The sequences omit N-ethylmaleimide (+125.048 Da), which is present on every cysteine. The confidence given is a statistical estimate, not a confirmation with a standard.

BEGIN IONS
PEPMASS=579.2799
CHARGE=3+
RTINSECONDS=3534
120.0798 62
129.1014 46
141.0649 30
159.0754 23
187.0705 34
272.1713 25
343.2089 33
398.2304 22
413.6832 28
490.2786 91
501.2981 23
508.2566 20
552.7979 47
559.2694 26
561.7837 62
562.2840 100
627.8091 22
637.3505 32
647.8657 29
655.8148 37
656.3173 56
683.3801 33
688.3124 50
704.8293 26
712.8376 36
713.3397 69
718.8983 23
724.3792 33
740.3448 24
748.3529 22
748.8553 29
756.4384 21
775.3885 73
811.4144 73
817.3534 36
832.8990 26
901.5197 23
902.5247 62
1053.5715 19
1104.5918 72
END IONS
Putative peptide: ADDSDKPPVSSFFAPR
Posterior probability: 99%
Modifications: none | Formula: C77H114N20O26 | Share of listed intensity explained: 44% | Bond coverage: 10 of 15 | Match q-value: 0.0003 | Protein match: DNA ligase (FGENESH: predicted gene_15.148, A0A0K3CUP6) | Protein positions: 149-164 | Protein's organism: Rhodotorula toruloides | Order taken from the database: D3-K6, P15-R16
Peak labels: 120.0798 (imm F); 159.0754 (a2); 187.0705 (b2); 272.1713 (y2); 343.2089 (y3); 413.6832 (b8 2+); 490.2786 (y4); 552.7979 (y10 2+); 637.3505 (y5); 688.3124 (b13-H2O 2+); 724.3792 (y6); 775.3885 (y14 2+); 811.4144 (y7); 832.8990 (y15 2+); 1104.5918 (y10)

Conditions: Species in the dataset: Yarrowia lipolytica and Rhodotorula toruloides. The sample: strain: IFO0880; material: cells; method: label-free data-dependent acquisition, Orbitrap Fusion Lumos. Peptides were generated by digestion with trypsin. Fragmentation method: HCD.